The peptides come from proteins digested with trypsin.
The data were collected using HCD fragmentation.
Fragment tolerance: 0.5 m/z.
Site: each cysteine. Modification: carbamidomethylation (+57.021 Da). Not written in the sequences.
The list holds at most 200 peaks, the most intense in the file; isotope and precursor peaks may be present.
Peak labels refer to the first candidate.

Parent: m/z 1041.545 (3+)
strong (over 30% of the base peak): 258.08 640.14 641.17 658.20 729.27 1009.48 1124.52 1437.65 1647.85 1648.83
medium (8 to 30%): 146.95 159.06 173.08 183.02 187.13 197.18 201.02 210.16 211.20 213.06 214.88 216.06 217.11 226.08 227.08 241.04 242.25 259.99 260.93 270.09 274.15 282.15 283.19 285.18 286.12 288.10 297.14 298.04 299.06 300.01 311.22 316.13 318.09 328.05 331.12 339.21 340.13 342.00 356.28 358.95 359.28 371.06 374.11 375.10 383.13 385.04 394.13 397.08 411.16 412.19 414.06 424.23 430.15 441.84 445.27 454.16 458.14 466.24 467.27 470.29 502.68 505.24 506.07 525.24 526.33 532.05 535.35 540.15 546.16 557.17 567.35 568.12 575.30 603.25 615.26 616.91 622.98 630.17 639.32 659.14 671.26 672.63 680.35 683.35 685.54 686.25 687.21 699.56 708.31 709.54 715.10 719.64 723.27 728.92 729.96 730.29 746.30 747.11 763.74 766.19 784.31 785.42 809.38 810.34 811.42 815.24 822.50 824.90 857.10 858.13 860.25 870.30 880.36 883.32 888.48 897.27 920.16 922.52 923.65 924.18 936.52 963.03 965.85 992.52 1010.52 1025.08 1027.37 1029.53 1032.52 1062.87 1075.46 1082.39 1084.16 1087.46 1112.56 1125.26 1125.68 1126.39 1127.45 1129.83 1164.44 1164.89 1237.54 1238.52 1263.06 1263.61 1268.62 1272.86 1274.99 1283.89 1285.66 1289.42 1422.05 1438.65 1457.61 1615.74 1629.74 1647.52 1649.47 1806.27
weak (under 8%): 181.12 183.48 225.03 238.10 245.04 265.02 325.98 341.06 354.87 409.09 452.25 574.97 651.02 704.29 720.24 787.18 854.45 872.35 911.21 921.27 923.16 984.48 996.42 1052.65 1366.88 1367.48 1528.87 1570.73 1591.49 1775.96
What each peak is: b7-H2O at 729.27 | y15 13C at 1648.83 | y15 at 1647.85 | b6-H2O at 658.20 | y9 at 1009.48 | y13 at 1437.65 | b2 at 258.08 | y10 at 1124.52 | y4 at 466.24 | y7 at 809.38 | y18++ at 1025.08 | y3-NH3 at 286.12 | imm(W) at 159.06 | y16++ at 888.48 | y11 at 1237.54 | y5 at 567.35 | y13 13C at 1438.65 | y7 13C at 810.34 | y9 13C at 1010.52 | y3-H2O at 285.18 | a3 at 331.12 | b8 at 860.25 | y6 at 680.35 | b5-H2O at 557.17 | y9-NH3 at 992.52 | y8 at 922.52 | y19++ at 1075.46 | y4 13C at 467.27 | y17-H2O++ at 923.16 | y16 at 1775.96
Assignment: [Carbamyl]-DVTDTTALITWSKPLAEIDSIELTYGVK - 0.90
Elemental formula: C140H224N32O48
Calculated mass: 3121.6071 Da
Intensity explained: 25%
Residues the ladder does not order: D1-V2, T3-L8, W11-S12, P14-L15, A16-E17, Y25-K28